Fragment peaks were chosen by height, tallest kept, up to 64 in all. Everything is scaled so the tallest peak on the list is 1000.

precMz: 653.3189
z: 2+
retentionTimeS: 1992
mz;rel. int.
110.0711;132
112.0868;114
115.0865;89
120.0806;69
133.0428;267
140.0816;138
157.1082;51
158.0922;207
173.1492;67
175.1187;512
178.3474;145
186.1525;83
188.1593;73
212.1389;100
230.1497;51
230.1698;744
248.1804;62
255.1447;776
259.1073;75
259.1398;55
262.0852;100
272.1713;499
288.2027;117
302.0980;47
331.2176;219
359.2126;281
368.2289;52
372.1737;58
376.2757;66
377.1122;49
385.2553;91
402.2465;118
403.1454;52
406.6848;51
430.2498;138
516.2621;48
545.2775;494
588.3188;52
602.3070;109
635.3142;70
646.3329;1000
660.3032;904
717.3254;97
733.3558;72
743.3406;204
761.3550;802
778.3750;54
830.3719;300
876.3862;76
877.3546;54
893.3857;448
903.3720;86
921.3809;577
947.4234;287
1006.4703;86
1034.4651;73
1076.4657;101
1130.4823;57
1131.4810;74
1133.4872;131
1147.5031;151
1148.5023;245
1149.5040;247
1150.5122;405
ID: [TMT6plex]-EADDTC[Carbamidomethyl]IPR (confidence 99%)
Modified residues: a TMT 6/10/11-plex tag on the N-terminus and carbamidomethylation on C6 | Molecular formula: C50[13C]4H89N14[15N]O20S | Theoretical neutral mass: 1304.6234 Da | Matched intensity: 71% | Protein: Telomerase protein component 1 (TEP1, Q99973) | Observed mass: 1304.623 Da
Explained peaks:
y1 175.1187
y2 272.1713
y3 385.2553
y5 646.3329
y7 876.3862
y8 947.4234
b1 359.2126
b2 430.2498
b3 545.2775
b4 660.3032
b5 761.3550
b6 921.3809
b7 1034.4651
y1-H2O 157.1082
y1-NH3 158.0922
y2-NH3 255.1447
y3-NH3 368.2289
b5-H2O 743.3406
b6-H2O 903.3720
a1 331.2176
a5 733.3558
a6 893.3857
a7 1006.4703
internal-TC[Carbamidomethyl] 262.0852
internal-ADD 302.0980
internal-DTC[Carbamidomethyl] 377.1122
internal-ADDT 403.1454
imm R-NH3 112.0868
imm C(cam) 133.0428
cleaved tag 230.1698

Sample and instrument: Organisms in this study: Homo sapiens and Mus musculus. The sample: material: patient-derived xenograft tumor; clinical group: ER-positive breast cancer; fraction: 04. The digestion used trypsin. Recorded with HCD fragmentation (instrument: LTQ Orbitrap).